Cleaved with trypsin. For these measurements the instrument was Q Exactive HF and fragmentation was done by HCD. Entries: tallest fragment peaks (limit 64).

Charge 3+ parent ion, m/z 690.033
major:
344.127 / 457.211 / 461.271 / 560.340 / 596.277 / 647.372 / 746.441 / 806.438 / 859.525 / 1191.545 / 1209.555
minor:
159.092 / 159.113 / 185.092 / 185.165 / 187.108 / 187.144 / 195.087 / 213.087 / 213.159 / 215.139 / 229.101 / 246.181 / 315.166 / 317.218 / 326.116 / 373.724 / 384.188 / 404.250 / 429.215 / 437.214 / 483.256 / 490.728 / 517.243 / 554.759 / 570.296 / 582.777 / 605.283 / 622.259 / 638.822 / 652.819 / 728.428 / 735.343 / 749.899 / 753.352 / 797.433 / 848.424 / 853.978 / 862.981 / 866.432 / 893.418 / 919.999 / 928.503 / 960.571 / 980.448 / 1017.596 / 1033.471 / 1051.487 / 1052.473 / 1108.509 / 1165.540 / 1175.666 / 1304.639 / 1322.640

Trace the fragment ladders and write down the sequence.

Precursor: m/z 690.033; charge: 3+; neutral mass: 2067.077 Da.

y ions in order from the C-terminus, measured from water plus a proton (19.018):
y2 246.181: +227.163 = maybe K + V; order not shown
y3 317.218: +71.037 = A
y4 404.250: +87.032 = S
y5 461.271: +57.021 = G
y6 560.340: +99.069 = V
y7 647.372: +87.032 = S
y8 746.441: +99.069 = V
y9 859.525: +113.084 = L/I
y10 960.571: +101.046 = T
y11 1017.596: +57.025 = G
y13 1175.666: +158.070 = maybe A + S, or G + T; order not shown
From the final y ion to the whole peptide (MH+): 892.42 = residues left unassigned

b ions read from the N-terminal end; the starting point is a proton (1.007):
b2 213.087: +212.080 = maybe D + P; order not shown
b3 344.127: +131.040 = M
b4 457.211: +113.084 = L/I
b5 570.296: +113.085 = L/I
b 893.418: +323.122 = maybe H + W; order not shown
b 980.448: +87.030 = S
b 1051.487: +71.039 = A
b 1108.509: +57.022 = G
b 1209.555: +101.046 = T
b 1322.640: +113.085 = L/I

That gives (212.080 Da)MLL(323.122 Da)SAGTLVSVGSA(227.163 Da); these steps do not settle the rest. L is written for L/I.

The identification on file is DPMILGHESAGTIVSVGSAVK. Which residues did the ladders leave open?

Gap 212.080 -> DP (212.080)
Gap 323.122 -> GHE (323.123)
Gap 227.163 -> VK (227.163)
Peptide mass: 2067.067 Da (calculated).

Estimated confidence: very strong, 99%
Ions assigned: y(3)^2 at 159.11, a(2) at 185.09, internal-IV-CO at 185.17, internal-VS at 187.11, internal-TI-CO at 187.14, internal-GH at 195.09, b(2) at 213.09, internal-IV at 213.16, internal-TI at 215.14, internal-PM at 229.10, y(2) at 246.18, internal-VGSA at 315.17, y(3) at 317.22, b(3)-H2O at 326.12, b(3) at 344.13, y(8)^2 at 373.72, y(4) at 404.25, a(4) at 429.22, internal-LGHE at 437.21, b(4) at 457.21, y(5) at 461.27, b(9)^2 at 490.73, b(10)-H2O^2 at 517.24, b(11)^2 at 554.76, y(6) at 560.34, b(5) at 570.30, b(12)-H2O^2 at 596.28, b(12)^2 at 605.28, y(7) at 647.37, b(13)-H2O^2 at 652.82, y(8)-H2O at 728.43, y(8) at 746.44, y(16)^2 at 749.90, y(17)-H2O^2 at 797.43, y(17)^2 at 806.44, y(18)-H2O^2 at 853.98, y(9) at 859.53, y(18)^2 at 862.98, b(8) at 893.42, y(19)^2 at 928.50, y(10) at 960.57, b(9) at 980.45, y(11) at 1017.60, b(10)-H2O at 1033.47, b(10) at 1051.49, b(11) at 1108.51, y(13) at 1175.67, b(12)-H2O at 1191.55, b(12) at 1209.56, b(13)-H2O at 1304.64, b(13) at 1322.64